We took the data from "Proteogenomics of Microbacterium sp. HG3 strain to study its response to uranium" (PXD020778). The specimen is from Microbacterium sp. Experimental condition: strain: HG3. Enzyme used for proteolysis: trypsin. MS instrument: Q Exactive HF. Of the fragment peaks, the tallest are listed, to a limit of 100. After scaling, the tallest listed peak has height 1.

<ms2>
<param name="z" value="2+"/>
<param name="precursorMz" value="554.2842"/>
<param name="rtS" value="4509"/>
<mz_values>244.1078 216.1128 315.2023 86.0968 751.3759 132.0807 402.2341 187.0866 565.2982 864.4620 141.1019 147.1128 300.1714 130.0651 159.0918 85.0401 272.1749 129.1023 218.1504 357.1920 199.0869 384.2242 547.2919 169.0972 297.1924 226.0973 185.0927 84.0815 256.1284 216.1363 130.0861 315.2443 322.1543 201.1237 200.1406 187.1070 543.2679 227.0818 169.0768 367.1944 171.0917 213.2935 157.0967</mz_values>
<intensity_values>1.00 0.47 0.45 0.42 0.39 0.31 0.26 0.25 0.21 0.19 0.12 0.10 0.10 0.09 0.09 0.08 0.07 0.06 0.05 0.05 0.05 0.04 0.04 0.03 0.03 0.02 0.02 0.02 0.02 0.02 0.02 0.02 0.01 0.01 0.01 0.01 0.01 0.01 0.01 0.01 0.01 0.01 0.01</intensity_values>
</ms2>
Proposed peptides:
#1 GWIWYSPAK 0.99
Formula: C56H74N12O12
Precursor mass error: -1.0 ppm
Share of listed intensity explained: 83%
Backbone bonds with an ion: 7 of 8
Measured neutral mass: 1106.554 Da
What each peak is: immonium K-NH3 84.0815; immonium L/I 86.0968; y1-H2O 129.1023; y1-NH3 130.0861; int. PA-CO 141.1019; y1 147.1128; int. SP-CO 157.0967; immonium W 159.0918; int. PA 169.0972; int. SP 185.0927; y2-H2O 200.1406; y2-NH3 201.1237; a2 216.1128; y2 218.1504; b2-H2O 226.0973; b2 244.1078; int. SPA 256.1284; int. WI-CO 272.1749; y3-H2O 297.1924; int. WI 300.1714; y3 315.2023; b3 357.1920; y4-H2O 384.2242; y4 402.2341; b4 543.2679; y5-H2O 547.2919; y5 565.2982; y6 751.3759; y7 864.4620